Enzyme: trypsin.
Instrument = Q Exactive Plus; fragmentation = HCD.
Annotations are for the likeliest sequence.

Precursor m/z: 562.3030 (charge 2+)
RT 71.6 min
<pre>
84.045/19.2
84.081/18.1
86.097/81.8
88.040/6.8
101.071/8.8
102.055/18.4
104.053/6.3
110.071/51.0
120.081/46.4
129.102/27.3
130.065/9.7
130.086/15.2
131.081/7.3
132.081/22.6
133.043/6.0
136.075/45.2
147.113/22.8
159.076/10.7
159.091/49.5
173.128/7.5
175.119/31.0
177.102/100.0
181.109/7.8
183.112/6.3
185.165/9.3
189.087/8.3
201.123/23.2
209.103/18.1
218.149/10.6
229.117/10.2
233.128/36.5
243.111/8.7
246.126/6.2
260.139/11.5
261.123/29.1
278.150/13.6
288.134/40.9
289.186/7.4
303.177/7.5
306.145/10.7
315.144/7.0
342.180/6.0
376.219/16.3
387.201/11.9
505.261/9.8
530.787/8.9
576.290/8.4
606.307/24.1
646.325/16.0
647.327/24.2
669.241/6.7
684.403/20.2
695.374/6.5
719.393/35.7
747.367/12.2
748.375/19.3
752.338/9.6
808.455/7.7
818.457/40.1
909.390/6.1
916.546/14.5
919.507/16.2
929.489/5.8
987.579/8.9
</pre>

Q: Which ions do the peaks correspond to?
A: 84.045 imm(E-H2O), 84.081 imm(K-NH3), 86.097 imm(L/I), 102.055 imm(E), 120.081 imm(F), 129.102 y1-H2O, 130.086 y1-NH3, 131.081 int SA-CO, 147.113 y1, 159.076 int SA, 177.102 a1, 201.123 y2-NH3, 218.149 y2, 278.150 a2, 288.134 b2-H2O, 289.186 y3, 306.145 b2, 376.219 y4, 387.201 b3-H2O, 505.261 y5, 606.307 y6, 719.393 y7, 818.457 y8, 919.507 y9

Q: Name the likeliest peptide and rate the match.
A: [Carbamidomethyl]-FTVLTESAAK
Estimated probability: 0.85
Competing matches: none

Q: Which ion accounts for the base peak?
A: The peak at m/z 177.102 is the ion a1, which here means the first residue (F), charge 1+, minus CO.

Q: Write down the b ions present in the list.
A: b2.